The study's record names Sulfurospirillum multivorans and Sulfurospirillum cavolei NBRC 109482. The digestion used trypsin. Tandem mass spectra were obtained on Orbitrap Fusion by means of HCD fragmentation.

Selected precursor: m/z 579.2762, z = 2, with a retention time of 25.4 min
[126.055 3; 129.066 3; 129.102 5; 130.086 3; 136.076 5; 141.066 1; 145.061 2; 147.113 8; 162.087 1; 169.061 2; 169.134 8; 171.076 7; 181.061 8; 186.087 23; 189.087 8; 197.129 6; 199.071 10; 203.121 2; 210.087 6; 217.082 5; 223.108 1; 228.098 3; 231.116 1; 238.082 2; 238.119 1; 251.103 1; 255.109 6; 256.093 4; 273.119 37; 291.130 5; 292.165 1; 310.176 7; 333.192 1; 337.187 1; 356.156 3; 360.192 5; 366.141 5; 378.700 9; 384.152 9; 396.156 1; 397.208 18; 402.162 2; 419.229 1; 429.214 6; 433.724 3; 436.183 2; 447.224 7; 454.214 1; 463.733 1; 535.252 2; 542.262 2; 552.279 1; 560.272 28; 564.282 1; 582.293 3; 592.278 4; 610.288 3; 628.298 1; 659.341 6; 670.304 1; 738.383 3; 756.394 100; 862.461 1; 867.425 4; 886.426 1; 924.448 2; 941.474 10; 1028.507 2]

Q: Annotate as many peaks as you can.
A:
- y1, 147.113
- y2, 310.176
- y3, 397.208
- y4, 560.272
- y5, 659.341
- y6, 756.394
- y6^2, 378.700
- y8, 941.474
- y9, 1028.507
- b2, 217.082
- b4, 402.162
- y1-H2O, 129.102
- y1-NH3, 130.086
- y2-H2O, 292.165
- y4-H2O, 542.262
- y6-H2O, 738.383
- y7-NH3, 867.425
- y7-H2O^2, 433.724
- y8-NH3, 924.448
- b2-H2O, 199.071
- b3-H2O, 256.093
- b4-H2O, 384.152
- a2, 189.087
- int. SG, 145.061
- int. PV-CO, 169.134
- int. GQ, 186.087
- int. PV, 197.129
- int. YS-CO, 223.108
- int. YS, 251.103
- int. SGQ-H2O, 255.109
- int. SGQ, 273.119
- int. PVY, 360.192
- int. PVYS, 447.224
- int. PVYSY, 610.288
- imm. Y, 136.076

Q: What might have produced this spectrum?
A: ESGQPVYSYK (0.99)

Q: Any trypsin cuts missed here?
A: None.

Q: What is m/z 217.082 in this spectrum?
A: The identity of the m/z 217.082 peak is b2: the first 2 residues (ES), charge 1+.

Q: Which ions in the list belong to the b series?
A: b2 and b4.

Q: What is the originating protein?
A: cytochrome-c oxidase (ccoN, A0AA86ANA7, Sulfurospirillum multivorans), residues 241 to 250.